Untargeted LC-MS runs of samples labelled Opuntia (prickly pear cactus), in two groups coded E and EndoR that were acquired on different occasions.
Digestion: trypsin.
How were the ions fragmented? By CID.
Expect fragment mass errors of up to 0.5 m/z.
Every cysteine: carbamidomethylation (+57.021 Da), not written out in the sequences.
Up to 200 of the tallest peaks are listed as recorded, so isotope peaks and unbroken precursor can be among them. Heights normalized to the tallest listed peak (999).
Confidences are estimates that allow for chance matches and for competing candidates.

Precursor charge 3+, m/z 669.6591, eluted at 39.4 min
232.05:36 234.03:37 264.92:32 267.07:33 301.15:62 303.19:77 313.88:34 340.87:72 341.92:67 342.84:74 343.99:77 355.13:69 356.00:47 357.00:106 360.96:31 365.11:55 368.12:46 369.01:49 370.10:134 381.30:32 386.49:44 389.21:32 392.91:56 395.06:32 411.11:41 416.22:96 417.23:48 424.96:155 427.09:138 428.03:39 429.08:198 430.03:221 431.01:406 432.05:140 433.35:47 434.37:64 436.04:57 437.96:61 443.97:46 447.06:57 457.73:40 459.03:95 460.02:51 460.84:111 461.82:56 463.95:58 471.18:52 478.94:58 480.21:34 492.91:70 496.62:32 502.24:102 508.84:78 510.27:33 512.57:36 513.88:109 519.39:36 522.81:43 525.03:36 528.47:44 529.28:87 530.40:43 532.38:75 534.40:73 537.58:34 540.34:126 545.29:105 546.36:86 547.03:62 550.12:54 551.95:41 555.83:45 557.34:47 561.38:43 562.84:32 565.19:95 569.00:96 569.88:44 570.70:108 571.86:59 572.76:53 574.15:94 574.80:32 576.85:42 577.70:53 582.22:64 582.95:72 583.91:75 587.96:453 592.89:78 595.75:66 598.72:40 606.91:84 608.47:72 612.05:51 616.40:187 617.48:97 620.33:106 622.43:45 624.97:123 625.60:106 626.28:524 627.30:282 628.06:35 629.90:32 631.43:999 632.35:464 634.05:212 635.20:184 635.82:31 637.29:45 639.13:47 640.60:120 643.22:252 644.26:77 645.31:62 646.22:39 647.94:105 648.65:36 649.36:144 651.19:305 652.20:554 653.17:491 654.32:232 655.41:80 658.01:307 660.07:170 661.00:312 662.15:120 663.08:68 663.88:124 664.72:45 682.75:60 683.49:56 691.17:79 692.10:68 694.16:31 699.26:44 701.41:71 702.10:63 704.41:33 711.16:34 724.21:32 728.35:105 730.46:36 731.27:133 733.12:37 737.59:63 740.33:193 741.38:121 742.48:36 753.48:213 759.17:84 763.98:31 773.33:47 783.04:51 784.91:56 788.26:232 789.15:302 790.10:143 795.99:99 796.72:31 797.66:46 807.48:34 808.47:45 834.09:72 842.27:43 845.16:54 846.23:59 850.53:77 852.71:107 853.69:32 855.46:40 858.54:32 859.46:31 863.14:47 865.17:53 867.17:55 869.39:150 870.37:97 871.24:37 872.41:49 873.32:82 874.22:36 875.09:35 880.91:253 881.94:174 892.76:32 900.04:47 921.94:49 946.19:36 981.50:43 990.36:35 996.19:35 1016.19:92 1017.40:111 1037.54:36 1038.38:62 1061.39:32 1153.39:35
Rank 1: DMGKDDNSKFENPILQR (0.99)
Backbone bonds with an ion: 8 of 16; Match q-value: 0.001
Assignments:
y16+++	631.43
y5	626.28
y15+++	587.96
y5 M+1	627.30
y15++	880.91
y10++	616.40
y7	869.39
p-H2O+++	663.88
y14++ or b15++	852.71
y7 M+1	870.37
y3	416.22
y4	529.28
b7-NH3	759.17
y2	303.19